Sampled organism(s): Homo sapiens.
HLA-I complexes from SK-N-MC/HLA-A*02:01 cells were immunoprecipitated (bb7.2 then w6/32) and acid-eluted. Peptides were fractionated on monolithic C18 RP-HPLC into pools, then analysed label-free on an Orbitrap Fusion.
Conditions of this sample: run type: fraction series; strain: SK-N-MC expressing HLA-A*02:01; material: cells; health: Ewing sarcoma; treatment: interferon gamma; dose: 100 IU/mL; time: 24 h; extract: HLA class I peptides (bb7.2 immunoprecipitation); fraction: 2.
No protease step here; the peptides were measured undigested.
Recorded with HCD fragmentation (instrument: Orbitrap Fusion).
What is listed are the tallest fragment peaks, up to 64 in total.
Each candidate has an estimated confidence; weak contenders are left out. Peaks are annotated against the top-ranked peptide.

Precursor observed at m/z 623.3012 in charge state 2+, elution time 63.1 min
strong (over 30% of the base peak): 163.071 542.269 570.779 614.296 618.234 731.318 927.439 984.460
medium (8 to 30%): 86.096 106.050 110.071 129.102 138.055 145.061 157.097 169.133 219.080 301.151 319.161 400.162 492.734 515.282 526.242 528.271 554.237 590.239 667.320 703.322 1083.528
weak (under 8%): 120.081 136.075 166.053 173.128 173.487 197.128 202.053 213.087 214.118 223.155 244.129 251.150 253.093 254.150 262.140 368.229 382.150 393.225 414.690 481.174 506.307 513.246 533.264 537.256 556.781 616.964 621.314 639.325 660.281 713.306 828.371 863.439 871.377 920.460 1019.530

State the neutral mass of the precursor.
1244.588 Da, the result of (m/z minus 1.00728) times 2.

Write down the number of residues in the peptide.
12 amino acid residues.

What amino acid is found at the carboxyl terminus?
Serine, symbol S.

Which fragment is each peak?
106.050: y1 +S, 163.071: y2 +G, 262.140: y3 +V, 319.161: y4 +G, 515.282: y6 +PV, 219.080: b2 +AM[+15.9949], 481.174: b4 +FD, 618.234: b5 +H, 731.318: b6 +I, 828.371: b7 +P, 414.690: b7 2+, 927.439: b8 +V, 984.460: b9 +G, 492.734: b9 2+, 1083.528: b10 +V, 542.269: b10 2+, 570.779: b11 2+ +G, 145.061: y2-H2O, 244.129: y3-H2O, 301.151: y4-H2O, 554.237: b5-CH4SO, 667.320: b6-CH4SO, 713.306: b6-H2O, 863.439: b8-CH4SO, 920.460: b9-CH4SO, 1019.530: b10-CH4SO, 533.264: b10-H2O 2+, 590.239: a5, 703.322: a6, 614.296: prec-H2O 2+, 129.102: internal-VG-CO, 157.097: internal-VG, 169.133: internal-PV-CO, 197.128: internal-PV, 214.118: internal-GVG, 223.155: internal-HI-CO, 251.150: internal-HI, 253.093: internal-DH, 254.150: internal-PVG, 400.162: internal-FDH, 513.246: internal-FDHI, 86.096: imm L/I, 110.071: imm H, 120.081: imm F

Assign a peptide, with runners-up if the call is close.
- AM[+15.9949]FDHIPVGVGS	secure

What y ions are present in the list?
y1, y2, y3, y4 and y6.

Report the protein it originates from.
RNA-splicing ligase RtcB homolog (RTCB, Q9Y3I0), residues 146 to 157.

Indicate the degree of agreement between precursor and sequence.
The error is +1.5 ppm, given a calculated m/z of 623.3003.